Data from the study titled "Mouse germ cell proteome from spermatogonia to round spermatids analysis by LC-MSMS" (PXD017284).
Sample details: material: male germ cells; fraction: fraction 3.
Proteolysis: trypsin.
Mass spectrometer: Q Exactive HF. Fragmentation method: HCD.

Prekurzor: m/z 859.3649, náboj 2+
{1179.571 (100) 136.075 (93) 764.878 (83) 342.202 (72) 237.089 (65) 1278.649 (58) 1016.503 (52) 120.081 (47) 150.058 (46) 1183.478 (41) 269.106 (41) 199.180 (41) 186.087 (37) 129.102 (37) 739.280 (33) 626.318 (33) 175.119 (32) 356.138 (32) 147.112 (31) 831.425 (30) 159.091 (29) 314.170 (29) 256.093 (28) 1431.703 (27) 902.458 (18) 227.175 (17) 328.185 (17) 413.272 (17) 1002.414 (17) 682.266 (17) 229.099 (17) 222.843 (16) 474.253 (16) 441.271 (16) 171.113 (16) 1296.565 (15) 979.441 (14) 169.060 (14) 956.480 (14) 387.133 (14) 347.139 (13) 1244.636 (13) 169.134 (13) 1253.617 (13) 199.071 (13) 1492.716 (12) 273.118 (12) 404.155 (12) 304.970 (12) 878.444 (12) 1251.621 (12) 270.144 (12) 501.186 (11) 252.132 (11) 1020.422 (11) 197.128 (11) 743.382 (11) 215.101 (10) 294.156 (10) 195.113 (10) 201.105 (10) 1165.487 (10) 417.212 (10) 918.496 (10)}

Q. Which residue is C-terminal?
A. M, that is, methionine.

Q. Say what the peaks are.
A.
136.075 → immonium Y
150.058 → y1
237.089 → y2
252.132 → int(GPP)
269.106 → b2
273.118 → int(GQS)
347.139 → y3-H2O
356.138 → b3
404.155 → y4-H2O
501.186 → b4-H2O
682.266 → b5
739.280 → b6
979.441 → y9
1002.414 → b9-H2O
1020.422 → b9
1165.487 → b10-H2O
1183.478 → b10
1296.565 → b11

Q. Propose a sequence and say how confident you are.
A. MHSYYGPPSYLGQSM, probability 0.99

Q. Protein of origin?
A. Doublesex- and mab-3-related transcription factor 1 (Dmrt1, Q9QZ59), residues 288 to 302.

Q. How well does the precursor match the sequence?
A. Against the calculated m/z of 859.3711, the error is -7.2 ppm.

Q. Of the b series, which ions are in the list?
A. b2, b3, b5, b6, b9, b10 and b11.

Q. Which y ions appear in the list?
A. y1, y2 and y9.